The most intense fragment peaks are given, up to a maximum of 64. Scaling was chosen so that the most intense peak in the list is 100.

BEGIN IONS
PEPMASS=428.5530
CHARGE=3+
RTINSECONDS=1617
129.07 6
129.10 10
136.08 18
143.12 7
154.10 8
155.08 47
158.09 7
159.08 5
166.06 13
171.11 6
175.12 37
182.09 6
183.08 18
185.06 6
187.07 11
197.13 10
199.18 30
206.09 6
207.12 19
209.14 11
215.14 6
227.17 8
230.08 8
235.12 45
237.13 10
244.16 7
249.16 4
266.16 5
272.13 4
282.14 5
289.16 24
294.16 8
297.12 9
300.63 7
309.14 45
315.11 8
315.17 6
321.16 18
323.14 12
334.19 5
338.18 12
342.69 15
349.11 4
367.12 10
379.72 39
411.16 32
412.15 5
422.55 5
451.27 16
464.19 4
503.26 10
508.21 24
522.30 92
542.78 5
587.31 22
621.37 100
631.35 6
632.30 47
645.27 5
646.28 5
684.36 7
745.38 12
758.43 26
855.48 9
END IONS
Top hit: QADNPHVALYR [0.99]
Error: -3.6 ppm
Share of listed intensity explained: 60%
Bond coverage: 8 of 10
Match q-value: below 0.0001
Protein match: Hypoxia up-regulated protein 1 (Hyou1, Q9JKR6)
Protein positions: 107-117
Species: Mus musculus
Residues whose order the peaks leave open: Q1-A2, D3-N4
Peak assignments:
  175.12 y1
  338.18 y2
  451.27 y3
  522.30 y4
  621.37 y5
  758.43 y6
  379.72 y6++
  855.48 y7
  542.78 y9++
  158.09 y1-NH3
  321.16 y2-NH3
  182.09 b2-H2O
  183.08 b2-NH3
  297.12 b3-H2O
  411.16 b4-H2O
  508.21 b5-H2O
  645.27 b6-H2O
  323.14 b6-H2O++
  422.55 precursor-H2O+++
  143.12 int. VA-CO
  159.08 int. AD-CO
  171.11 int. VA
  187.07 int. AD
  207.12 int. PH-CO
  209.14 int. HV-CO
  230.08 int. DN
  235.12 int. PH
  237.13 int. HV
  334.19 int. PHV
  464.19 int. DNPH
  136.08 imm. Y

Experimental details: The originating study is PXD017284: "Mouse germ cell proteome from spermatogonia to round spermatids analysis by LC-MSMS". Species: Mus musculus. Recorded for this sample: material: male germ cells; time: round spermatids; fraction: fraction 1. The proteins underwent trypsin digestion. Fragmentation by HCD; spectra measured on Q Exactive HF.